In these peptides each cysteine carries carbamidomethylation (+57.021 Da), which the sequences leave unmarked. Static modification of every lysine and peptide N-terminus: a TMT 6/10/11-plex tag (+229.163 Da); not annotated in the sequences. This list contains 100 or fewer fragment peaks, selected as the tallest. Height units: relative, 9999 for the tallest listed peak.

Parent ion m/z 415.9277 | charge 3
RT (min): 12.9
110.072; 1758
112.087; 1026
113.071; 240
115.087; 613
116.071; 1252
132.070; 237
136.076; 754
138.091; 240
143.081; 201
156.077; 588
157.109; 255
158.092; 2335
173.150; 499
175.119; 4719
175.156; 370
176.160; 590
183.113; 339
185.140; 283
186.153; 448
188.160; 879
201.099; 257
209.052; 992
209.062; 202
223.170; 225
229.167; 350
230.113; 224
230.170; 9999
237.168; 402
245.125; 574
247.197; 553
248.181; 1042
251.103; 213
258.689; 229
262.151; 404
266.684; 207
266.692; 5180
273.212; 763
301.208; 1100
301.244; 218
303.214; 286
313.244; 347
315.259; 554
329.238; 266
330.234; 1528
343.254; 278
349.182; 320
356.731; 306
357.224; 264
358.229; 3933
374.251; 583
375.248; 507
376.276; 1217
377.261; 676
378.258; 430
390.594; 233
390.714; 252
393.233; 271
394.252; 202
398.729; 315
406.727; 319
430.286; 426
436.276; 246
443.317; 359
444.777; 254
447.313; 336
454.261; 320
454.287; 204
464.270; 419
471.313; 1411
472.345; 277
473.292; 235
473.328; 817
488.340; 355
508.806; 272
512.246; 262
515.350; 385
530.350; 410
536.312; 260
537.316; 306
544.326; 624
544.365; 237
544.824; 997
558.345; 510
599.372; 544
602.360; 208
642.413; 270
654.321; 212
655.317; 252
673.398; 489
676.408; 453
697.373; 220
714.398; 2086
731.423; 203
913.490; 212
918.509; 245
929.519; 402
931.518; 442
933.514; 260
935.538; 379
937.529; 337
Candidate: AGLQDRK, 0.98
Formula: C48[13C]8H98N14[15N]2O15
Calculated monoisotopic mass: 1244.7607 Da
Precursor mass error: +0.5 ppm
Share of listed intensity explained: 43%
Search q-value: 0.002
Organism: Homo sapiens
Precursor neutral mass: 1244.761 Da
Labelled peaks:
* 230.170 = intact tag
* 266.692 = y2++
* 358.229 = b2
* 714.398 = b5
* 330.234 = a2
* 471.313 = b3
* 376.276 = y1
* 301.208 = b1
* 112.087 = imm(R-NH3)
* 273.212 = a1
* 599.372 = b4
* 515.350 = y2-NH3
* 443.317 = a3
* 444.777 = y5++
* 473.292 = y6++
* 697.373 = b5-NH3

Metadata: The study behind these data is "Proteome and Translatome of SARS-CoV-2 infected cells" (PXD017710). The sample derives from Homo sapiens. Recorded for this sample: run type: fraction series; material: cells; fraction: 5. Protein cleavage by trypsin. The fragmentation method was HCD, and the measurements were made on Q Exactive HF.